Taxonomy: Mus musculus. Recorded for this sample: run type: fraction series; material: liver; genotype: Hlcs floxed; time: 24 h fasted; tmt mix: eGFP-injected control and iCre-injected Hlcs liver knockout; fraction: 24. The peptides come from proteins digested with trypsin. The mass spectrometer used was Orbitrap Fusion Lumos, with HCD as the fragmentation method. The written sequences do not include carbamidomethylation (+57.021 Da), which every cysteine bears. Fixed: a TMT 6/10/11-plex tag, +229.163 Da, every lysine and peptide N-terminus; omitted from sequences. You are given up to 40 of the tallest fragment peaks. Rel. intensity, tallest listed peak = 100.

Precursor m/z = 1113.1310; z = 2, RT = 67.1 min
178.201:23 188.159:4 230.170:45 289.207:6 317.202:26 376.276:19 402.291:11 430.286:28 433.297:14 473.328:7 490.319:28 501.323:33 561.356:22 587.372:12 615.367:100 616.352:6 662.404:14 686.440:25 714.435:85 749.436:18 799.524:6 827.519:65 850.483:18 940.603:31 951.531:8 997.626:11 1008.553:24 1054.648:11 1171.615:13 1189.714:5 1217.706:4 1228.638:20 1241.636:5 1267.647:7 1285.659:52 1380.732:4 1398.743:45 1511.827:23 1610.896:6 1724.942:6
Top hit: SLANVILGGYGTTSTAGGK
Estimated probability: 99%
Close rivals: none
PTMs: only the fixed ones
Elemental formula: C92[13C]8H167N23[15N]2O31
Calculated monoisotopic mass: 2224.2469 Da
Share of listed intensity explained: 96%
Backbone bonds with an ion: 18 of 18
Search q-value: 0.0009
Source protein: NAD(P) transhydrogenase, mitochondrial (Nnt, Q61941)
Precursor neutral mass: 2224.247 Da
Fragment assignments:
y1 376.276
y2 433.297
y3 490.319
y4 561.356
y5 662.404
y6 749.436
y7 850.483
y8 951.531
y9 1008.553
y10 1171.615
y11 1228.638
y12 1285.659
y13 1398.743
y14 1511.827
y15 1610.896
y16 1724.942
b1 317.202
b2 430.286
b3 501.323
b4 615.367
b5 714.435
b6 827.519
b7 940.603
b8 997.626
b9 1054.648
b10 1217.706
y12-18 1267.647
y13-18 1380.732
a1 289.207
a2 402.291
a3 473.328
a4 587.372
a5 686.440
a6 799.524
a10 1189.714
cleaved tag 230.170